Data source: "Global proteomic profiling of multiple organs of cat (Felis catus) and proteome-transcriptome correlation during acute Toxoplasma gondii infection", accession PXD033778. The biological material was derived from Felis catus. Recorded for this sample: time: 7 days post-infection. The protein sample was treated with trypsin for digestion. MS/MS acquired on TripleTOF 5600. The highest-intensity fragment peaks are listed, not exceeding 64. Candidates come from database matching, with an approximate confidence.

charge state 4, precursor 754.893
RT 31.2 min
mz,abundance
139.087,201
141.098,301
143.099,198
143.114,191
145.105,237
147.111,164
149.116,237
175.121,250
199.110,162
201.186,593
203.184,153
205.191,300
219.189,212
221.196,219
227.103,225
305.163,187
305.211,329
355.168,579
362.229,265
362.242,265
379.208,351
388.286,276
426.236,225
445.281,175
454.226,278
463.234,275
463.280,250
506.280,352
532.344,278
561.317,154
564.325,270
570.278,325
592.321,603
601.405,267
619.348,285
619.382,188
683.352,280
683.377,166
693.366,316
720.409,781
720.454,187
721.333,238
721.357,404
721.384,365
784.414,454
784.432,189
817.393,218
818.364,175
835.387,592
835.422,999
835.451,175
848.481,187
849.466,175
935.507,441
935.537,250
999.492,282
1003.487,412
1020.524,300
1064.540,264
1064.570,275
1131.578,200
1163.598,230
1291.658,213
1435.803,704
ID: (itraq8)-GTEENPAK(itraq8)PEQVESQTLTM(ox)FR, firm
Modified residues: an iTRAQ 8-plex tag on the N-terminus, an iTRAQ 8-plex tag on K8 and oxidation on M19; Molecular formula: C115[13C]14H210N34[15N]2O44S; Calculated monoisotopic mass: 3015.5433 Da; Share of listed intensity explained: 39%; Protein match: Perilipin (PLIN3, A0ABI8AS21); Location: 321-341; Species: Felis catus; Observed mass: 3015.543 Da; Residues the ladder does not order: P6-A7, P9-E13, S14-Q15, T18-F20
What each peak is:
y1	175.121
y2-17	305.163
intact tag	305.211
b1	362.229
internal PEQV	454.226
b2	463.280
a3	564.325
y4	570.278
b3	592.321
y5	683.352
a4	693.366
b4	721.357
y6	784.414
b5-18	817.393
b5	835.422
y8	999.492
b7	1003.487
y9-64	1064.540
y10-64	1163.598
y11-64	1291.658
b8	1435.803